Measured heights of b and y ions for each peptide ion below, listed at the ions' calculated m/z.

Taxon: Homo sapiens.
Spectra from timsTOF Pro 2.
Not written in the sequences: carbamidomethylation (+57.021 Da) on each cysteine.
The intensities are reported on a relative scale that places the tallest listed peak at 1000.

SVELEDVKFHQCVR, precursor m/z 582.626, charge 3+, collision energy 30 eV
316.15=225 = b3+
350.17=288 = y5++
423.71=198 = y6++
429.23=108 = b4+
434.22=1000 = y3+
487.75=243 = y7++
537.29=775 = y8++
562.28=577 = y4+
594.80=559 = y9++
659.32=252 = y10++
699.34=685 = y5+
715.86=90 = y11++
772.37=784 = b7+
780.39=549 = y12++
846.40=378 = y6+
974.50=450 = y7+
1073.57=198 = y8+
1188.59=450 = y9+

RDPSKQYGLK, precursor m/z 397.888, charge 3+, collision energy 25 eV
260.20=124 = y2+
272.14=697 = b2+
317.22=551 = y3+
356.69=1000 = b6++
369.19=742 = b3+
438.22=820 = b7++
456.22=540 = b4+
480.28=270 = y4+
584.32=292 = b5+
736.44=247 = y6+

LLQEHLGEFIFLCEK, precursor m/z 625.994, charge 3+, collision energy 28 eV
348.67=310 = y5++
436.19=1000 = y3+
484.28=575 = b4+
549.27=942 = y4+
621.34=655 = b5+
696.34=667 = y5+
734.42=264 = b6+
761.37=896 = y12++
791.44=494 = b7+
809.42=632 = y6+
825.40=276 = y13++
881.95=586 = y14++
920.48=138 = b8+
956.49=299 = y7+
1067.55=115 = b9+
1085.53=276 = y8+
1142.56=299 = y9+
1180.64=230 = b10+
1255.64=391 = y10+

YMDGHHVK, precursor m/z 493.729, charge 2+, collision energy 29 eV
383.24=1000 = y3+
410.14=490 = b3+
520.30=235 = y4+
577.32=686 = y5+
692.35=539 = y6+
823.39=353 = y7+

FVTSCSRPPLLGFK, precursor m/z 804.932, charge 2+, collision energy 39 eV
247.14=1000 = b2+
351.20=261 = y3+
595.25=539 = b5+
771.48=569 = y7+
838.39=554 = b7+
1174.64=461 = y10+
1258.66=892 = b11+
1261.67=984 = y11+
1362.72=323 = y12+
1462.75=154 = b13+